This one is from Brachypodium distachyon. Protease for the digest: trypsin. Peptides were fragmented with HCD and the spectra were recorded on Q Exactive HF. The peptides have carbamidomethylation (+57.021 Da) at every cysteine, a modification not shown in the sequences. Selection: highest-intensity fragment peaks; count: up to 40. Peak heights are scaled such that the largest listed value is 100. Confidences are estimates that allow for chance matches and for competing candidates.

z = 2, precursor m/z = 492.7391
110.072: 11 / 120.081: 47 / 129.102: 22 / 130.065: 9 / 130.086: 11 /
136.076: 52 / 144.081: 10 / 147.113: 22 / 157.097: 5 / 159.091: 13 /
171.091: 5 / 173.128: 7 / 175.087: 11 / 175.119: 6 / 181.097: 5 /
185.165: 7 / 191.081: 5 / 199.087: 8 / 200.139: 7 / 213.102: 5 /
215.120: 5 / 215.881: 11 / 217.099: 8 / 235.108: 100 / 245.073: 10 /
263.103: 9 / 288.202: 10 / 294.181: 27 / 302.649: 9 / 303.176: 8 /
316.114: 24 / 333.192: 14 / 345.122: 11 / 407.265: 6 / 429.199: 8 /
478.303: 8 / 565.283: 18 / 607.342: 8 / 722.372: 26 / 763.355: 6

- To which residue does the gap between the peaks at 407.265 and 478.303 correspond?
  The match is alanine (A): gap 71.038, residue mass 71.037.

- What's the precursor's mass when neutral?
  983.464 Da, the result of (m/z minus 1.00728) times 2.

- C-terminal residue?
  Lysine (K)

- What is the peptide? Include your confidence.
  1. DFDEALFK (0.99)

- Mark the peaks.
  immonium F (120.081), y1-H2O (129.102), y1-NH3 (130.086), y1 (147.113), a2 (235.108), b2 (263.103), y2 (294.181), internal DEA (316.114), y3 (407.265), internal DEAL (429.199), y4 (478.303), y5 (607.342), y6 (722.372)

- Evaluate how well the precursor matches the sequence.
  Theoretical m/z 492.7373; mass error +3.7 ppm.

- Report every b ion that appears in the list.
  b2.

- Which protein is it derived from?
  Uncharacterized protein (LOC100838785, I1HL80), residues 233 to 240; it is shared, with other genes numbering 1.